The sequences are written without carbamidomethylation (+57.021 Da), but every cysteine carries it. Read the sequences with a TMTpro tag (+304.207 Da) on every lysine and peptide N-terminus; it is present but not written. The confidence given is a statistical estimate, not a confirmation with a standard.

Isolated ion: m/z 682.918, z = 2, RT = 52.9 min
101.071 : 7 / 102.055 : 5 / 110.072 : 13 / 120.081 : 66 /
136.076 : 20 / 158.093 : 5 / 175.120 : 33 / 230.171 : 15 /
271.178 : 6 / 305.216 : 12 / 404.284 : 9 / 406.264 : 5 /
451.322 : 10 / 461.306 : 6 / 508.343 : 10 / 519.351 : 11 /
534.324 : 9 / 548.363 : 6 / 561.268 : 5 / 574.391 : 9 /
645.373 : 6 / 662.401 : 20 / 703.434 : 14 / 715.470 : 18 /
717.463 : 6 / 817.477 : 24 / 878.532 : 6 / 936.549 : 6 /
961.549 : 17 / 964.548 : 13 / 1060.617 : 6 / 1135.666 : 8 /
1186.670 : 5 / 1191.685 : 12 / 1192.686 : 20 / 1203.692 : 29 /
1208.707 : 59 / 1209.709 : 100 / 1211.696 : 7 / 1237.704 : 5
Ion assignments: {"175.120": "y1", "548.363": "y4", "662.401": "y5", "961.549": "y8", "404.284": "b1", "461.306": "b2", "574.391": "b3", "703.434": "b4", "817.477": "b5", "964.548": "b6", "158.093": "y1-17", "271.178": "y2-17", "645.373": "y5-17", "936.549": "a6", "102.055": "Imm-E", "120.081": "Imm-F", "305.216": "intact tag"}
What it could be:
1. VGLENFLLR - 0.99
Mods: only the fixed ones
Chemical formula: C57[13C]7H106N14[15N]2O16
Monoisotopic mass: 1363.8148 Da
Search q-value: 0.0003
Precursor neutral mass: 1363.821 Da

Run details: Taxonomy: Mus musculus. Sample conditions: material: medial prefrontal cortex. The peptides come from proteins digested with trypsin. These spectra were measured on Orbitrap Fusion Lumos.